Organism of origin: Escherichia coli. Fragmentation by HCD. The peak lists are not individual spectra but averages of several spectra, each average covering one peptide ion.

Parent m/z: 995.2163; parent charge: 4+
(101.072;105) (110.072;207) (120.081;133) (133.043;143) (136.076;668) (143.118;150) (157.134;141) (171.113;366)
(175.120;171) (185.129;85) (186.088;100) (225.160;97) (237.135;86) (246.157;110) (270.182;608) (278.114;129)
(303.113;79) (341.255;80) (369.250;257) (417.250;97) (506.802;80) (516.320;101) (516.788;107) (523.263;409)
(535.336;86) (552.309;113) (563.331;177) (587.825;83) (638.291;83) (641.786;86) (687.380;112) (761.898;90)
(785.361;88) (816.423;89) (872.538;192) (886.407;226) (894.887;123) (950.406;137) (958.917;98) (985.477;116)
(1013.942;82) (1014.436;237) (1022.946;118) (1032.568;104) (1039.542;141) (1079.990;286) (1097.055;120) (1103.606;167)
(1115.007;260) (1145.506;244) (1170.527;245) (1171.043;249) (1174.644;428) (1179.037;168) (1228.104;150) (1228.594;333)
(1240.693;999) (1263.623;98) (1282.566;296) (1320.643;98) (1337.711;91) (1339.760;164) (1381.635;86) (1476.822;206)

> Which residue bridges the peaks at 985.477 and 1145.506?
gap=160.029; residue=cysteine (C) with carbamidomethylation; residue mass=160.031

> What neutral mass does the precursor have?
Using (m/z − 1.00728) × 4, the mass is 3976.836 Da.

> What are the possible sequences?
AVVVFSGGQDSTTC[Carbamidomethyl]LVQALQQYDEVHC[Carbamidomethyl]VTFDYGQR, 0.99

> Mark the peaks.
imm Q 101.072, imm H 110.072, imm F 120.081, imm C(cam) 133.043, imm Y 136.076, a2 143.118, AL-CO internal 157.134, b2 171.113, y1 175.120, AL internal 185.129, GQ internal 186.088, VH internal 237.135, b3 270.182, a4 341.255, b4 369.250, b5 516.320, y4 523.263, y5 638.291, y10++ 641.786, y6 785.361, y7 886.407, y14++ 894.887, y15-NH3++ 950.406, y15++ 958.917, y8 985.477, y16-H2O++ 1013.942, y16-NH3++ 1014.436, y16++ 1022.946, y18++ 1115.007, y9 1145.506, y19-NH3++ 1170.527, y19-NH3++ iso1 1171.043, y19++ 1179.037, y10 1282.566, y11 1381.635

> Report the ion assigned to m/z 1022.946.
m/z 1022.946 is identified as y16++, representing the last 16 residues (QQYDEVHCVTFDYGQR), charge 2+.